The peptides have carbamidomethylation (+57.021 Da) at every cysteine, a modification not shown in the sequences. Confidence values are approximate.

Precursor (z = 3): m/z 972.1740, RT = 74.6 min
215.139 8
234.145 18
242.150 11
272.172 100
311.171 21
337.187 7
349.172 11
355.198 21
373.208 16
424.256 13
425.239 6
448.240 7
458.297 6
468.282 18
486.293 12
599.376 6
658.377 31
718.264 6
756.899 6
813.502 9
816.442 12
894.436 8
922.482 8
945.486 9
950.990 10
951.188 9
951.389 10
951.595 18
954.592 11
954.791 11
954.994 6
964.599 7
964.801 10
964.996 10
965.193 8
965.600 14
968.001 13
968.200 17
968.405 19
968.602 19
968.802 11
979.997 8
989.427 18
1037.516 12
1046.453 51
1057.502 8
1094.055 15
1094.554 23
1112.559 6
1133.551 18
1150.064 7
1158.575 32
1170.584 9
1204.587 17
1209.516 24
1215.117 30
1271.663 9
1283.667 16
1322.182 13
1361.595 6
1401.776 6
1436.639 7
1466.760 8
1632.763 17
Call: SAITLLEIDDAVDRVVAGMEGTPLVDSK, firm
Chemical formula: C125H212N32O45S
Backbone bonds with an ion: 17 of 27
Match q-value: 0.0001
Source protein: ATP-dependent zinc metalloprotease FtsH 2 (ftsH2, Q55700)
Order not fixed by the main ion series: S1-I3, A11-R14, G18-M19, G21-T22, P23-L24, S27-K28
Peaks accounted for:
234.145  y2
349.172  y3
355.198  b4-H2O
373.208  b4
425.239  int(PLVD)
448.240  y4
458.297  a5
468.282  b5-H2O
486.293  b5
599.376  b6
658.377  y6
756.899  b14^2+
816.442  y8
922.482  y18^2+
945.486  y9
979.997  y19^2+
1037.516  y20^2+
1094.055  y21^2+
1094.554  y21^2+ isotope
1133.551  y11
1150.064  y22-NH3^2+
1158.575  y22^2+
1204.587  y12
1215.117  y23^2+
1271.663  y24^2+
1283.667  b25^2+
1322.182  y25^2+

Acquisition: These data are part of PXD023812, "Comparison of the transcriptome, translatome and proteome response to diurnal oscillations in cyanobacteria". Sampled organism(s): Synechocystis sp. PCC 6803 substr. GT-I. Sample details: strain: PCC 6803 substrain GT-I; material: cells; medium: BG-11; setting: turbidostat photobioreactor, artificial day-night light regime, 7% CO2. Cleaved with trypsin. The spectra come from Q Exactive HF, and fragmentation was by HCD.